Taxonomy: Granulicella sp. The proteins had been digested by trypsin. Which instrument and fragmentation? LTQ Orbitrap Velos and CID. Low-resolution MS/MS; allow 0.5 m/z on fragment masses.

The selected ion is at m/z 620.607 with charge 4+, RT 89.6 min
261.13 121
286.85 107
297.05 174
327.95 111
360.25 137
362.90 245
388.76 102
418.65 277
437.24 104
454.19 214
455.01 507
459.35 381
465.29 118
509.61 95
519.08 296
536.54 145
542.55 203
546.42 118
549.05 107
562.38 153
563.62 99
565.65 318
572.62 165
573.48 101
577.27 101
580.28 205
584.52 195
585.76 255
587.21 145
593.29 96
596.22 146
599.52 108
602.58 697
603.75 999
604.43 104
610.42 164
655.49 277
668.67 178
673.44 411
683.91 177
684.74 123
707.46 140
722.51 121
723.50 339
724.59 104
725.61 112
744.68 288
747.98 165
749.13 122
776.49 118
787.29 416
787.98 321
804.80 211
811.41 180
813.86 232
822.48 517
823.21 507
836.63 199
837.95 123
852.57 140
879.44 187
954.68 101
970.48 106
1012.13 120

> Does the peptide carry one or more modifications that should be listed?
Nope.

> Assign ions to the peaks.
y2 at 261.13, y5^2+ at 286.85, y3 at 360.25, y4 at 459.35, b10^2+ at 519.08, b6 at 610.42, y6-H2O at 655.49, y6 at 673.44, y14^2+ at 722.51, b7 at 723.50, b7 iso1 at 724.59, b15^2+ at 776.49, y15^2+ at 787.29, y16^2+ at 822.48, b8 at 836.63, b19^2+ at 954.68

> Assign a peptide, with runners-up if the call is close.
TAKPLVIIAEDVDGEALATLVVNK (confident, 99%)

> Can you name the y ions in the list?
y2, y3, y4, y5, y6, y14, y15 and y16.

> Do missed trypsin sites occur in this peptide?
The peptide contains none.

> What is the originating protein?
Chaperonin GroEL (groEL, A0A7W8E5M3, Granulicella aggregans), residues 252 to 275.

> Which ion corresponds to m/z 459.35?
The peak at m/z 459.35 belongs to y4, i.e. the last 4 residues (VVNK), charge 1+.